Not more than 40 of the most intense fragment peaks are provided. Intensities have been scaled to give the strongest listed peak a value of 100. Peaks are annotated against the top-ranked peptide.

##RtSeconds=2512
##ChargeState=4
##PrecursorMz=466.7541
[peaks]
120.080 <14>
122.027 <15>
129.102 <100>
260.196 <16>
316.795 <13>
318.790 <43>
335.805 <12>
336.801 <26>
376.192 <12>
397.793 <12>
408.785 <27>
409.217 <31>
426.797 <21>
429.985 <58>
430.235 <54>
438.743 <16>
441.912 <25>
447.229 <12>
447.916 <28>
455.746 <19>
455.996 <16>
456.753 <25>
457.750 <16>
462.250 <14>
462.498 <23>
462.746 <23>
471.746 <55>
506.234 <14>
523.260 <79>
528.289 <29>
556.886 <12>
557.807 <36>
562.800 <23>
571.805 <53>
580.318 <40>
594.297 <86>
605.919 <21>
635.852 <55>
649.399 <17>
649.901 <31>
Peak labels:
409.217 → y3
523.260 → y4
594.297 → y5
471.746 → b7++
528.289 → b8++
571.805 → b9++
635.852 → b10++
447.916 → b11+++
506.234 → y4-NH3
462.746 → b7-H2O++
562.800 → b9-H2O++
462.250 → precursor-H2O++++
462.498 → precursor-NH3++++
120.080 → F immonium
Possible identities:
1. TNRRVWELSKANSRF (90%)
Molecular formula: C81H130N28O23 | Mass error: +0.5 ppm | Explained intensity: 43% | Bond coverage: 6 of 14 | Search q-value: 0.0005 | Source protein: Antithrombin-III (SERPINC1, P01008) | Position in protein: 76-90 | Taxon: Homo sapiens | Observed mass: 1862.987 Da

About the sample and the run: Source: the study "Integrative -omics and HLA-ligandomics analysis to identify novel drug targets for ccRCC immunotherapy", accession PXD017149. The sample was taken from Homo sapiens. Sample conditions: material: tumor tissue; clinical group: clear cell renal cell carcinoma; extract: HLA class II peptides (Tü39 and L243 immunoprecipitation). Protease treatment was omitted before the peptides were measured. The spectra come from LTQ Orbitrap, and fragmentation was by HCD.